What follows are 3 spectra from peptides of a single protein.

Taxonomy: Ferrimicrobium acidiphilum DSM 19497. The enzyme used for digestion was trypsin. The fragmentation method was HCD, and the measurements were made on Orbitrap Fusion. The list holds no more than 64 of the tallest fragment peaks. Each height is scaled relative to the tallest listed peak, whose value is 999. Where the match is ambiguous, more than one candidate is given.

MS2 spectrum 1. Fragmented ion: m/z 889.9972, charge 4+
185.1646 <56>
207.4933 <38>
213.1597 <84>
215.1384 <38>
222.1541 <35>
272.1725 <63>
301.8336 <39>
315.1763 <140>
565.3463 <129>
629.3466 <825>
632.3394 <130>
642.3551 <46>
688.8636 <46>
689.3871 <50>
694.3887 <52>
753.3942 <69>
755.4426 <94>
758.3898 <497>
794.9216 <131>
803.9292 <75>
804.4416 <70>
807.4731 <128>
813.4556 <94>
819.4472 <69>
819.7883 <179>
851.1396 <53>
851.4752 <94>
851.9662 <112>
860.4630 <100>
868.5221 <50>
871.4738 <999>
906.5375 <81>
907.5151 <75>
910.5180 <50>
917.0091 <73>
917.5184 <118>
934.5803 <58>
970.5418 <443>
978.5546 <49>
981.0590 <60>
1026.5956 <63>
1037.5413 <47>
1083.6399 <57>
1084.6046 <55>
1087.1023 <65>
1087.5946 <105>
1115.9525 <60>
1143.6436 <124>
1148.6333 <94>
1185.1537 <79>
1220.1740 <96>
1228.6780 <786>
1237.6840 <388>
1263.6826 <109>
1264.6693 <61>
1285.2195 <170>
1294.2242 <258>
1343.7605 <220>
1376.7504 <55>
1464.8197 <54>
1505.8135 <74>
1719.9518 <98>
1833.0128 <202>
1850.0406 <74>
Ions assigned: 272.1725 (y2 +PR), 629.3466 (y5 +PM[Oxidation]L), 315.1763 (y5^2), 758.3898 (y6 +E), 871.4738 (y7 +I), 970.5418 (y8 +V), 1083.6399 (y9 +I), 1026.5956 (y18^2), 213.1597 (b2 +VL), 1148.6333 (b11), 1263.6826 (b12 +D), 632.3394 (b12^2), 1376.7504 (b13 +L), 1505.8135 (b14 +E), 753.3942 (b14^2), 803.9292 (b15^2 +T), 1719.9518 (b16 +L), 860.4630 (b16^2), 1833.0128 (b17 +L), 917.0091 (b17^2), 981.0590 (b18^2 +K), 1087.1023 (b20^2 +PD), 1143.6436 (b21^2 +L), 1237.6840 (b23^2 +TS), 1294.2242 (b24^2 +I), 1343.7605 (b25^2 +V), 1464.8197 (b27^2 +IE), 565.3463 (y5-CH4SO), 694.3887 (y6-CH4SO), 807.4731 (y7-CH4SO), 906.5375 (y8-CH4SO), 910.5180 (y16-H2O^2), 794.9216 (b15-H2O^2), 851.4752 (b16-H2O^2), 851.9662 (b16-NH3^2), 1185.1537 (b22-H2O^2), 1228.6780 (b23-H2O^2), 1285.2195 (b24-H2O^2), 185.1646 (a2), 215.1384 (internal TL), 917.5184 (b17^2 13C), 1087.5946 (b20^2 13C)
First choice: VLISTQHQAGIDLETLLKPDLTSIVIEPM[Oxidation]LPR
Probability correct: 99%

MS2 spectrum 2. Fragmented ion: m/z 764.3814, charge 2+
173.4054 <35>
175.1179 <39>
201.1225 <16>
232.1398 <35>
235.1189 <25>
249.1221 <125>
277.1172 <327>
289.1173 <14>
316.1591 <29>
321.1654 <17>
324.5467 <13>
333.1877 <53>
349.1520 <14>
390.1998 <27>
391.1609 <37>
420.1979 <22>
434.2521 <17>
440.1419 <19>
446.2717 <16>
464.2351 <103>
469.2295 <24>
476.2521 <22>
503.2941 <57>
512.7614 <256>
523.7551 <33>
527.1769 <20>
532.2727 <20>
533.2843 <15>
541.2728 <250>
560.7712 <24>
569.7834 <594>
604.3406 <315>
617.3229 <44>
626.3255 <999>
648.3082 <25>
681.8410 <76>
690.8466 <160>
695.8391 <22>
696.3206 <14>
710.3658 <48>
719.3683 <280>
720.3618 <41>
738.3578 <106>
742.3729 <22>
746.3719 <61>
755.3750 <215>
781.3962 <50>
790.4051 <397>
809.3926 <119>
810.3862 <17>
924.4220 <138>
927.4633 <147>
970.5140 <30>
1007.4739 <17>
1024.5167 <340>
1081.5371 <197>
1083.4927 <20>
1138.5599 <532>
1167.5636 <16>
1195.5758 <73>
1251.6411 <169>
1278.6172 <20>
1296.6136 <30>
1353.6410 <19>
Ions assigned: 175.1179 (y1 +R), 232.1398 (y2 +G), 333.1877 (y3 +T), 446.2717 (y4 +L), 503.2941 (y5 +G), 604.3406 (y6 +T), 719.3683 (y7 +D), 790.4051 (y8 +A), 927.4633 (y9 +H), 464.2351 (y9^2), 1024.5167 (y10 +P), 512.7614 (y10^2), 1081.5371 (y11 +G), 541.2728 (y11^2), 1138.5599 (y12 +G), 569.7834 (y12^2), 1251.6411 (y13 +I), 626.3255 (y13^2), 690.8466 (y14^2 +E), 277.1172 (b2 +FE), 390.1998 (b3 +I), 738.3578 (b7), 809.3926 (b8 +A), 924.4220 (b9 +D), 1195.5758 (b12 +TGL), 1296.6136 (b13 +T), 1353.6410 (b14 +G), 316.1591 (y3-NH3), 532.2727 (y11-H2O^2), 617.3229 (y13-H2O^2), 681.8410 (y14-H2O^2), 1278.6172 (b13-H2O), 249.1221 (a2), 710.3658 (a7), 781.3962 (a8), 755.3750 (parent-H2O^2), 235.1189 (internal PH)
First choice: FEIGGPHADTGLTGR
Probability correct: 99%

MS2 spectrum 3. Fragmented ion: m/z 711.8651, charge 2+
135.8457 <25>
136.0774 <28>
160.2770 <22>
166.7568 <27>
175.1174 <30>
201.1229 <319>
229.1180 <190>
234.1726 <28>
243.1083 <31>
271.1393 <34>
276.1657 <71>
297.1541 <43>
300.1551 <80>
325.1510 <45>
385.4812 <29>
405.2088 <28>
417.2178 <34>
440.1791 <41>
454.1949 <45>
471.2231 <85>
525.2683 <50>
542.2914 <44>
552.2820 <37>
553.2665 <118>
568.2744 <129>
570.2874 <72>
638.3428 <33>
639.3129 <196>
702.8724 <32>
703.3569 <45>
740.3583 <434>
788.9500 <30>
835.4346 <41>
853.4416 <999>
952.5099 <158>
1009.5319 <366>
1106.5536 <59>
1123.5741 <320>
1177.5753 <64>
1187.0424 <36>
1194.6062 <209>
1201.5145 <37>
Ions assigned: 175.1174 (y1 +R), 276.1657 (y2 +T), 405.2088 (y3 +E), 568.2744 (y4 +Y), 639.3129 (y5 +A), 740.3583 (y6 +T), 853.4416 (y7 +L), 952.5099 (y8 +V), 1009.5319 (y9 +G), 1123.5741 (y10 +N), 1194.6062 (y11 +A), 229.1180 (b2 +DI), 300.1551 (b3 +A), 471.2231 (b5 +NG), 570.2874 (b6 +V), 835.4346 (y7-H2O), 1106.5536 (y10-NH3), 1177.5753 (y11-NH3), 454.1949 (b5-NH3), 552.2820 (b6-H2O), 553.2665 (b6-NH3), 201.1229 (a2), 542.2914 (a6), 703.3569 (parent-NH3^2), 243.1083 (internal ANG), 271.1393 (internal NGV), 136.0774 (immonium Y)
First choice: DIANGVLTAYETR
Probability correct: 99%

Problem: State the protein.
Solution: S-adenosylmethionine synthase (metK, A0A0D8FST6).

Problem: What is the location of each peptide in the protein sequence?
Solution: DIANGVLTAYETR (102-114), VLISTQHQAGIDLETLLKPDLTSIVIEPMLPR (193-224), FEIGGPHADTGLTGR (241-255).

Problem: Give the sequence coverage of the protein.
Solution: 15%, that is 60 of 395 residues.